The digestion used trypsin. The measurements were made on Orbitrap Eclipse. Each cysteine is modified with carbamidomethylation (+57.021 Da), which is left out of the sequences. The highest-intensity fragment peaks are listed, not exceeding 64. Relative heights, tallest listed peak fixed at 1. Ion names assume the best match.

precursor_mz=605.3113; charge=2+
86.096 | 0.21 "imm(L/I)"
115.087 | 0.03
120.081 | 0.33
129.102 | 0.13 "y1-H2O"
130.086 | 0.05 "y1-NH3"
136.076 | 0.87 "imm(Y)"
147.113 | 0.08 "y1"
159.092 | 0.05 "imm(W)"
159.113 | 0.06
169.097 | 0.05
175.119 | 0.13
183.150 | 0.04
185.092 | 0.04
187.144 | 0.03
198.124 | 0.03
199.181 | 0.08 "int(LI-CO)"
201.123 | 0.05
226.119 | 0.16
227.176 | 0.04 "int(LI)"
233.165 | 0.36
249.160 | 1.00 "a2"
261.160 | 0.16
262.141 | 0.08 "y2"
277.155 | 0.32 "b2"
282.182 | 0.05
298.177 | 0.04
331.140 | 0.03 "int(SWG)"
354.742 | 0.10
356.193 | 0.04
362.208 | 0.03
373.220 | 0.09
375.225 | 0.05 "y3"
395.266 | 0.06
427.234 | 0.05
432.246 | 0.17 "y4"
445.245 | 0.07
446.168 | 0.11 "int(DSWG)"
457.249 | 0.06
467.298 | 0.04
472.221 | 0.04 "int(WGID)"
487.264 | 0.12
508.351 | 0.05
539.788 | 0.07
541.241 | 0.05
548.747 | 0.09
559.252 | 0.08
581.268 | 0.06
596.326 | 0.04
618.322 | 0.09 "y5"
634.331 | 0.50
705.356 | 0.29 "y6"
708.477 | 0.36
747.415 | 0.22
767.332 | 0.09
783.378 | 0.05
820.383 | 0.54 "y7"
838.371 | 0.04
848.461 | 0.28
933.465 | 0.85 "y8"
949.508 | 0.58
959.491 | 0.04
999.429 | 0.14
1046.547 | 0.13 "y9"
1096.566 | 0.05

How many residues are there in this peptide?
Residues: 10.

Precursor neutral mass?
First m/z − 1.00728, then × 2: 1208.608 Da.

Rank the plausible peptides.
YLIDSWGIDK
Conf.: 0.99
Further peaks fit a co-eluting peptide: LFTTIFNPTR, 2+, precursor 605.34. Ions: y1 175.119, b2 261.160, b3 362.208, y3 373.220, y4 487.264, y5 634.331, y6 747.415, y7 848.461, y8 949.508